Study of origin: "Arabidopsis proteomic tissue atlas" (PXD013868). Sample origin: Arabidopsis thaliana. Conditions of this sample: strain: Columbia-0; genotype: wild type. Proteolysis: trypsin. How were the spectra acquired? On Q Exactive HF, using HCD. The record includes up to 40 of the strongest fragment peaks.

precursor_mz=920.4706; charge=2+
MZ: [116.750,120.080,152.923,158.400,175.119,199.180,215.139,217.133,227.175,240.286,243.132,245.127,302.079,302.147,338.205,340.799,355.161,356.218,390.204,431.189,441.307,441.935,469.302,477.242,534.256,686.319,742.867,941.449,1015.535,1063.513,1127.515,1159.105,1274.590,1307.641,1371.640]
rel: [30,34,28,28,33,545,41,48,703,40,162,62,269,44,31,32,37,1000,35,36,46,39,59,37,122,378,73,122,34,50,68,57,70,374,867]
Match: LIELPFGEFLM[Oxidation]GSASGR, 99%
PTMs: oxidation on M11 | Molecular formula: C83H130N20O25S | Calculated mass: 1838.9237 Da | Error: +1.6 ppm | Intensity explained: 89% | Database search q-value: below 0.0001 | Observed mass: 1838.927 Da
Peak identities: y1 175.119 | y4 390.204 | y5 477.242 | y6 534.256 | y9 941.449 | y11 1127.515 | y12 1274.590 | y13 1371.640 | y13^2 686.319 | y14^2 742.867 | b2 227.175 | b3 356.218 | b4 469.302 | y3-NH3 302.147 | y11-CH4SO 1063.513 | y13-CH4SO 1307.641 | b3-H2O 338.205 | a2 199.180 | a4 441.307 | int. IE-CO 215.139 | int. PF-CO 217.133 | int. IE 243.132 | int. PF 245.127 | int. PFGE 431.189 | immonium F 120.080